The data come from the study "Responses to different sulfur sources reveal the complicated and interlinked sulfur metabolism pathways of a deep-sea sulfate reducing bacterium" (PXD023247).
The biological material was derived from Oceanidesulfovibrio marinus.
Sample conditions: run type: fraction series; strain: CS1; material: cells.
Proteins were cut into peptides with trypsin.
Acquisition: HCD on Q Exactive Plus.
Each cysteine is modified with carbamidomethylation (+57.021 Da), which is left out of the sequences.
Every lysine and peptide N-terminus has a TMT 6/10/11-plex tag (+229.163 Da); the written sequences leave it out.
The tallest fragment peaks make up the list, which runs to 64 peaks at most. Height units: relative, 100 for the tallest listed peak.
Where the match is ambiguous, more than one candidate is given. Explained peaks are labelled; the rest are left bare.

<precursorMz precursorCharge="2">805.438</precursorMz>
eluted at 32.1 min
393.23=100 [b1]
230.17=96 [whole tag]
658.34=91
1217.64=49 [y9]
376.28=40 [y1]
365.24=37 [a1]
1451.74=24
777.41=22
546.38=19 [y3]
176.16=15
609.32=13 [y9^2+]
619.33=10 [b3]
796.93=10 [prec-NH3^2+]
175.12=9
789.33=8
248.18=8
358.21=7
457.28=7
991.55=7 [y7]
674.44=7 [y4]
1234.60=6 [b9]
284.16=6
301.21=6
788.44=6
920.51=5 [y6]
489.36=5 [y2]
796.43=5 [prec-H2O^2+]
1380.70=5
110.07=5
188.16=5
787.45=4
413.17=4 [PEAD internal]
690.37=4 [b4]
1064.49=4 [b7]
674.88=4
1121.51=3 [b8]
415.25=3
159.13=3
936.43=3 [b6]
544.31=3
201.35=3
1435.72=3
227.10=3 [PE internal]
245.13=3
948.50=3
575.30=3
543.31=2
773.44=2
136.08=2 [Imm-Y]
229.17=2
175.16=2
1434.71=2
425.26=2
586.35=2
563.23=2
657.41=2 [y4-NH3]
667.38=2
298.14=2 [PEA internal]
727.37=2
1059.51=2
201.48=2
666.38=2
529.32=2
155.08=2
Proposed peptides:
1. YPEADMQGIK (99%)
Modified residues: only the fixed ones
Chemical formula: C66[13C]8H118N14[15N]2O21S
Monoisotopic mass: 1608.8587 Da
Explained intensity: 60%
Residues whose order the peaks leave open: P2-E3, D5-M6